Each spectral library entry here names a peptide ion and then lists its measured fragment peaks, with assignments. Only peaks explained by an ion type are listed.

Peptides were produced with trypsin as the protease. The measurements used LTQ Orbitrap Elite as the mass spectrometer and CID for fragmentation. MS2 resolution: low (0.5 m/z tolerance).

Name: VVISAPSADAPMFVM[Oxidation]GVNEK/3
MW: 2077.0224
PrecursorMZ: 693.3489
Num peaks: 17
390.21 27 y3+
470.28 17 b5+
546.38 24 y5+
584.20 45 y10++
684.51 73 b14-H2O++
767.23 13 b15++
792.51 13 y7+
805.04 100 y15++
845.17 44 b17++
884.02 37 y17++
911.44 15 b10+
931.64 9 y18-H2O++
939.47 17 y8+
940.66 79 y18++
966.76 12 b19++
1139.52 11 b12+
1167.68 14 y10+
Certainty: 0.98